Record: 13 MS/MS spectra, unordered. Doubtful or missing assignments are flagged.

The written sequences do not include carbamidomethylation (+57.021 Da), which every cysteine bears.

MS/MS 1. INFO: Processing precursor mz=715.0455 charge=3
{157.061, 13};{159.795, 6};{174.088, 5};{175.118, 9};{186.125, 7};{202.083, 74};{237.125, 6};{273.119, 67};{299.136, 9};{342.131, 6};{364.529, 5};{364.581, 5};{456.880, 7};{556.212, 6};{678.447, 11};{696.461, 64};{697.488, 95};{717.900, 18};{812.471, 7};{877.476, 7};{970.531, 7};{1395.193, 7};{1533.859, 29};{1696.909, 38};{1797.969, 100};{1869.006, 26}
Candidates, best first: {"SNAATYVNAFTPIRELFAR picked at isotope +2": "90%"}
Modified residues: none; Monoisotopic mass: 2140.1065 Da; Taxon: Nitrososphaera viennensis
Matched peaks: 1797.969 y15 | 202.083 b2 | 273.119 b3 | 1696.909 y14 | 1533.859 y13 | 1869.006 y16 | 717.900 y12++ | 175.118 y1 | 970.531 y17++ | 174.088 a2

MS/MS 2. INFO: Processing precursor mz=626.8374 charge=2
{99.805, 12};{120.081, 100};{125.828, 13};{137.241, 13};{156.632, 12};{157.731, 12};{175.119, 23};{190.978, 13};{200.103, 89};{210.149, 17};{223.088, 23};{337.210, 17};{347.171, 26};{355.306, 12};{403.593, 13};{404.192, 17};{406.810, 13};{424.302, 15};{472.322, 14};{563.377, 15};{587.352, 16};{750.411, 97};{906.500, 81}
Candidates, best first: {"[Carbamyl]-GVFGVYDIIAR": "90%"}
Modified residues: carbamylation on the N-terminus; Monoisotopic mass: 1251.6612 Da; Taxon: Nitrososphaera viennensis
Matched peaks: 120.081 imm(F) | 750.411 y6 | 200.103 b2 | 906.500 y8 | 347.171 b3 | 175.119 y1 | 404.192 b4 | 587.352 y5 | 472.322 y4

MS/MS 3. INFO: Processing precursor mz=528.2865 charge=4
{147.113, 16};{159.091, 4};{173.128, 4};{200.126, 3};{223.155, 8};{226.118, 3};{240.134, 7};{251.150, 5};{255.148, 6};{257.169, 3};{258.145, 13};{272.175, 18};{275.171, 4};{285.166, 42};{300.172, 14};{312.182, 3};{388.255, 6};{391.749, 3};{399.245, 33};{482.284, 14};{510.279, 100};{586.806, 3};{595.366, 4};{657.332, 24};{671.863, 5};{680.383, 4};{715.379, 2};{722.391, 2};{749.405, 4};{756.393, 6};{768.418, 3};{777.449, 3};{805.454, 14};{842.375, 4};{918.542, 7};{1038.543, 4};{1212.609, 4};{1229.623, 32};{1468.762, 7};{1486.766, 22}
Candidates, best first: {"RGAPQLGSLGSGNHFLELQK picked at isotope +1": "99%"}
Modified residues: none; Monoisotopic mass: 2108.1127 Da; Taxon: Nitrososphaera viennensis
Matched peaks: 510.279 b5 | 285.166 b3 | 1229.623 y11 | 1486.766 y14 | 147.113 y1 | 482.284 a5 | 258.145 y2-NH3 | 1468.762 y14-H2O | 388.255 y3 | 671.863 y12++ | 680.383 b7 | 749.405 b8-H2O | 1212.609 y11-NH3 | 275.171 y2 | 226.118 internal PQ | 257.169 a3 | 586.806 y10++ | 312.182 b6++ | 777.449 y6 | 715.379 y13++

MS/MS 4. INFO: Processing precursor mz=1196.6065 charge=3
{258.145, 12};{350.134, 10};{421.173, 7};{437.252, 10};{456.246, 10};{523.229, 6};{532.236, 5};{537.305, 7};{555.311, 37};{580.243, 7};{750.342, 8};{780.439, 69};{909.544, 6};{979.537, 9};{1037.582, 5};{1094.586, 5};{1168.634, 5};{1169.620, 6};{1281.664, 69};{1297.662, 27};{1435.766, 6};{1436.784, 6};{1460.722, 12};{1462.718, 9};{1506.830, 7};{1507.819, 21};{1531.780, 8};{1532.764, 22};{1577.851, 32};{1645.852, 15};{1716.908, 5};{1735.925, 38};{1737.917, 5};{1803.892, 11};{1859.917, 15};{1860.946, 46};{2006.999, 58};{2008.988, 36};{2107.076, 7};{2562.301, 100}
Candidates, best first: {"VASFDTFASVPTSGLVFGSALAYEMEKPFVYVR picked at isotope +2": "90%"}
Modified residues: none; Monoisotopic mass: 3584.7901 Da; Taxon: Nitrososphaera viennensis
Matched peaks: 780.439 y6 | 2006.999 y17 | 555.311 internal PTSGLV | 1297.662 y10 | 1859.917 y16 | 1460.722 y11 | 258.145 b3 | 456.246 internal PTSGL | 350.134 internal SFD | 437.252 y3 | 1462.718 b15-H2O | 750.342 b7-H2O | 1531.780 y12 | 421.173 internal ASFD | 1037.582 y8 | 1168.634 y9

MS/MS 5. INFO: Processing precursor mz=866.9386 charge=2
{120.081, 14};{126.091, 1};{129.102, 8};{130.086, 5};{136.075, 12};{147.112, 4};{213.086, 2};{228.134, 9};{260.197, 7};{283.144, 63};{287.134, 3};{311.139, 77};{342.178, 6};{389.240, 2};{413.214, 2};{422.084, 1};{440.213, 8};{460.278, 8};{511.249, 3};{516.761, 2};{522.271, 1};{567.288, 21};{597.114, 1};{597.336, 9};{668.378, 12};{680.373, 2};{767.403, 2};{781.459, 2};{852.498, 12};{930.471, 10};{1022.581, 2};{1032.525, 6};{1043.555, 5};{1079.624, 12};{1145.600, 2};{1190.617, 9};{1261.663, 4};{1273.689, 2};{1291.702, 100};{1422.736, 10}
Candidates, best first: {"FYMPDGK[Acetyl]AIAHAELK": "90%"}
Modified residues: acetylation on K7; Monoisotopic mass: 1731.8654 Da; Taxon: Nitrososphaera viennensis
Matched peaks: 1291.702 y12 | 311.139 b2 | 283.144 a2 | 120.081 imm(F) | 136.075 imm(Y) | 668.378 y6 | 1079.624 y10 | 852.498 y8 | 1422.736 y13 | 597.336 y5 | 228.134 internal GK[Acetyl] | 129.102 y1-H2O | 440.213 internal PDGK[Acetyl] | 460.278 y4 | 260.197 y2 | 130.086 y1-NH3 | 147.112 y1 | 511.249 internal PDGK[Acetyl]A | 781.459 y7 | 213.086 internal PD | 1273.689 y12-H2O | 389.240 y3 | 126.091 imm(K(ac)-NH3)

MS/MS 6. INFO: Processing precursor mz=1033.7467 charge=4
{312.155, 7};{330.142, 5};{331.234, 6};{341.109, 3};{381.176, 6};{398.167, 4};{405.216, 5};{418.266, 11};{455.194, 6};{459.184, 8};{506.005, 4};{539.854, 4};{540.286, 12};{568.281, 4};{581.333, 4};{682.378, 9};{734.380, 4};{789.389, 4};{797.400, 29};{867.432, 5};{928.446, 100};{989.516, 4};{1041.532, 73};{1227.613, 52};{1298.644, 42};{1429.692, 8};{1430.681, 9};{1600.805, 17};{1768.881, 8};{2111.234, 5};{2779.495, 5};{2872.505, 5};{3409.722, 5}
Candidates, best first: {"YAYGIADIIGPHTDIPAPDVYTGGNEMAWIMDTYSALK picked at isotope +2": "90%"}
Modified residues: none; Monoisotopic mass: 4128.9489 Da; Taxon: Nitrososphaera viennensis
Matched peaks: 928.446 y8 | 1041.532 y9 | 1227.613 y10 | 1298.644 y11 | 797.400 y7 | 1600.805 b15 | 540.286 a5 | 418.266 y4 | 682.378 y6 | 1768.881 b17 | 1429.692 y12 | 312.155 internal PDV | 455.194 b4 | 331.234 y3 | 381.176 internal PAPD | 405.216 internal AYGI | 330.142 internal TGGN | 867.432 b8 | 568.281 b5 | 398.167 b3 | 581.333 y5

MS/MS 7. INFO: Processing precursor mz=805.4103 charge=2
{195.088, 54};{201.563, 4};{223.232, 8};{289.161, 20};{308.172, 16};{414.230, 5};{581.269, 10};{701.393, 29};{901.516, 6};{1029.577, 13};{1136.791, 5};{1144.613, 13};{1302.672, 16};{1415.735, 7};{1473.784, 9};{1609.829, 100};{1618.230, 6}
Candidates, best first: {"HGLGTDQSLPTTIGGR": "90%"}
Modified residues: none; Monoisotopic mass: 1608.8220 Da; Taxon: Nitrososphaera viennensis
Matched peaks: 1609.829 precursor | 195.088 b2 | 701.393 y7 | 289.161 y3 | 1302.672 y13 | 308.172 b3 | 1144.613 y11 | 1029.577 y10 | 581.269 b6 | 1415.735 y14 | 901.516 y9

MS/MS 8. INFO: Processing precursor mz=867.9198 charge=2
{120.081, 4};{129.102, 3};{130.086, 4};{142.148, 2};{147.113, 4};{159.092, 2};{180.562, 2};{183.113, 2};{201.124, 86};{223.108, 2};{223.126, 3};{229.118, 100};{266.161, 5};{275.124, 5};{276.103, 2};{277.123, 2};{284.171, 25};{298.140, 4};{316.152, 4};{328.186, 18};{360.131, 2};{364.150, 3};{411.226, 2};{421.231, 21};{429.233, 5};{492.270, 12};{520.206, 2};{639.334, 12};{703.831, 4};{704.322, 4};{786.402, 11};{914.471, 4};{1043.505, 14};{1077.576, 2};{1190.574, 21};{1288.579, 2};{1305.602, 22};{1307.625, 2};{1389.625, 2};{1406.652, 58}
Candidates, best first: {"DLVTDFEQFFAHHK picked at isotope +1": "99%"}
Modified residues: none; Monoisotopic mass: 1732.8209 Da; Taxon: Nitrososphaera viennensis
Matched peaks: 229.118 b2 | 201.124 a2 | 1406.652 y11 | 284.171 y2 | 1305.602 y10 | 421.231 y3 | 1190.574 y9 | 328.186 b3 | 1043.505 y8 | 639.334 y5 | 492.270 y4 | 786.402 y6 | 275.124 internal HH | 266.161 y2-H2O | 429.233 b4 | 914.471 y7 | 316.152 internal VTD | 703.831 y11++ | 147.113 y1 | 298.140 internal VTD-H2O | 120.081 imm(F) | 130.086 y1-NH3 | 364.150 internal TDF | 129.102 y1-H2O | 1288.579 y10-NH3 | 520.206 internal DFEQ | 411.226 b4-H2O | 1389.625 y11-NH3

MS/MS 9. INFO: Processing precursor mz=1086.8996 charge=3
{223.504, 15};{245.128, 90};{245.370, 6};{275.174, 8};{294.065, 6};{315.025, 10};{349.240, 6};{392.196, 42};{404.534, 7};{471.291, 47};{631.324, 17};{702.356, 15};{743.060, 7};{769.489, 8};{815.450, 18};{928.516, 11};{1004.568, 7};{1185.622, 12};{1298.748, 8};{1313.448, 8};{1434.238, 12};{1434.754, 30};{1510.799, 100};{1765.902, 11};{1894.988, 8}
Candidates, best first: {"FPFPLGNVLGGGAHAGPGTPDIQEILACPVGAK picked at isotope +1": "80%", "FPFPLGN[Deamidated]VLGGGAHAGPGTPDIQEILACPVGAK": "10%"}
A deamidated peptide is hard to tell from a heavier isotope of the unmodified one.
Taxon: Nitrososphaera viennensis
Matched peaks, assuming the first: 1510.799 y14 | 245.128 b2 | 471.291 y5 | 392.196 b3 | 815.450 y8 | 631.324 y6 | 702.356 y7 | 1185.622 y11 | 1434.238 b29-NH3++ | 1765.902 y17 | 928.516 y9 | 275.174 y3

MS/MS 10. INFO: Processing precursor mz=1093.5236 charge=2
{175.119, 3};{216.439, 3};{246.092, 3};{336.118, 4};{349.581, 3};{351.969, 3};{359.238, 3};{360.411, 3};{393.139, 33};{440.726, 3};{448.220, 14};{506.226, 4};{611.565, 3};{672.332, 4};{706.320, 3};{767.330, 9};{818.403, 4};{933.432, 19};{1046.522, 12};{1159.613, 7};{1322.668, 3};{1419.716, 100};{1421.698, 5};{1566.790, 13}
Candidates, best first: {"[Carbamyl]-EYGLNFPYLIDESQDIAR": "90%"}
Modified residues: carbamylation on the N-terminus; Monoisotopic mass: 2185.0328 Da; Taxon: Nitrososphaera viennensis
Matched peaks: 1419.716 y12 | 393.139 b3 | 933.432 y8 | 448.220 internal YGLN | 1566.790 y13 | 1046.522 y9 | 767.330 b6 | 1159.613 y10 | 672.332 y6-NH3 | 818.403 y7 | 336.118 b2 | 506.226 b4 | 1322.668 y11 | 359.238 y3 | 175.119 y1

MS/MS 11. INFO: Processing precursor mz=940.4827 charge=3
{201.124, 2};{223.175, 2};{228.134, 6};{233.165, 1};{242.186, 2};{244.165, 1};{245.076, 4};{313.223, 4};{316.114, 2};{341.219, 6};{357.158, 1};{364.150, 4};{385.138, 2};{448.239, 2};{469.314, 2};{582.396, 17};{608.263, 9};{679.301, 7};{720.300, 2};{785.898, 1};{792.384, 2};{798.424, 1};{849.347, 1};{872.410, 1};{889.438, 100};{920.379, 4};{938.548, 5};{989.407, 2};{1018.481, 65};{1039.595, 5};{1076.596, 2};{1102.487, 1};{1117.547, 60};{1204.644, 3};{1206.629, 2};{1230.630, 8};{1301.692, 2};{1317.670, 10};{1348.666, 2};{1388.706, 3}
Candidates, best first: {"GGLIKLPAGMTFDEASLVEPLACCIR picked at isotope +1": "99%"}
Modified residues: only the fixed ones; Monoisotopic mass: 2817.4227 Da; Taxon: Nitrososphaera viennensis
Matched peaks: 889.438 y7 | 1018.481 y8 | 1117.547 y9 | 582.396 b6 | 1317.670 y11 | 608.263 y4 | 1230.630 y10 | 679.301 y5 | 228.134 b3 | 341.219 b4 | 1039.595 b11 | 938.548 b10 | 313.223 a4 | 364.150 internal TFD | 245.076 internal DE | 1388.706 y12 | 201.124 internal SL | 1301.692 b13 | 242.186 internal IK | 316.114 internal DEA | 792.384 y6 | 469.314 b5 | 872.410 y7-NH3 | 785.898 b16-H2O++ | 357.158 internal PAGM

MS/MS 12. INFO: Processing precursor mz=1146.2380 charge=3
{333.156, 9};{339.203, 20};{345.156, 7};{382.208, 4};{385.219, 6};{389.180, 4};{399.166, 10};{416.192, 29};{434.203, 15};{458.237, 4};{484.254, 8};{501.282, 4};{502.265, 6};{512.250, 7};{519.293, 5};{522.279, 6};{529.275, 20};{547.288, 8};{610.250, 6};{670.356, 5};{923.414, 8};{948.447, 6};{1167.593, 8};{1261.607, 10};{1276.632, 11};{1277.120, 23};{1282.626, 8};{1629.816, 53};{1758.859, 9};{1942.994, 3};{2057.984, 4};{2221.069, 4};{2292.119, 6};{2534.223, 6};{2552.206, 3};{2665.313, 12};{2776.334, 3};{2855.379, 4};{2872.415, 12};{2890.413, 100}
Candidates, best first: {"ANFTLPQLPYAYDALEPHIDATTMQIHHTK": "99%"}
Modified residues: none; Monoisotopic mass: 3435.6922 Da; Taxon: Nitrososphaera viennensis
Matched peaks: 2890.413 y25 | 1629.816 y14 | 416.192 b4-H2O | 339.203 internal LPQ | 529.275 b5-H2O | 434.203 b4 | 2872.415 y25-H2O | 2665.313 y23 | 333.156 b3 | 1758.859 y15 | 1167.593 y10 | 547.288 b5 | 1282.626 y11 | 522.279 y4 | 2292.119 y20 | 385.219 y3 | 2534.223 y22-H2O | 610.250 internal PYAYD | 502.265 internal QLPY | 670.356 internal PQLPYA | 519.293 a5 | 2221.069 y19 | 2776.334 y24-NH3 | 2552.206 y22 | 1942.994 y17

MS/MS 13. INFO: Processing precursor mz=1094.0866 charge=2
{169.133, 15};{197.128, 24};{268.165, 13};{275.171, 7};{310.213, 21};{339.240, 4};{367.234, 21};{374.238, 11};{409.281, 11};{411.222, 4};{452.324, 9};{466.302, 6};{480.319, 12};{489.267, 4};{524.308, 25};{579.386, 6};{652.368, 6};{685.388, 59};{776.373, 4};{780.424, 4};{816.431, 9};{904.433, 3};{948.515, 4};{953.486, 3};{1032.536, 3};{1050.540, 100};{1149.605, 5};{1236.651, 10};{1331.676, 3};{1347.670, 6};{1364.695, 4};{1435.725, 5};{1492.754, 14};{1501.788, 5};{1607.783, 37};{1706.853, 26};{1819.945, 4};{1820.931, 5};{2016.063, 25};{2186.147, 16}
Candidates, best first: {"GIPVLVDGAQSVPHMPVDVQK picked at isotope +1": "99%"}
Modified residues: none; Monoisotopic mass: 2185.1565 Da; Taxon: Nitrososphaera viennensis
Matched peaks: 1050.540 y9 | 685.388 y6 | 1607.783 y15 | 1706.853 y16 | 2016.063 y19 | 524.308 internal PVLVD | 197.128 internal PV | 367.234 b4 | 310.213 internal IPV | 169.133 internal PV-CO | 1492.754 y14 | 268.165 b3 | 480.319 b5 | 374.238 y3 | 409.281 internal PVLV | 1236.651 y11 | 816.431 y7 | 452.324 a5 | 275.171 y2 | 579.386 b6 | 1347.670 y12-NH3 | 1501.788 b15 | 1149.605 y10 | 1435.725 y13 | 1364.695 y12 | 411.222 internal PVDV | 1819.945 y17 | 489.267 y4 | 339.240 a4 | 1032.536 y9-H2O | 953.486 y8

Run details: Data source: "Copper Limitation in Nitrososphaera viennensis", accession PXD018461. Sample species: Nitrososphaera viennensis EN76. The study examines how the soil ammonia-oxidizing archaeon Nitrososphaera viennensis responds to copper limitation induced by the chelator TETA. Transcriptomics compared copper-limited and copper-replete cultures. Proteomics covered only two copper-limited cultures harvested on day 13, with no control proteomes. Protease used: trypsin. MS instrument: Q Exactive Plus. Processing: isotope clusters collapsed and converted to charge 1; other peaks left as measured.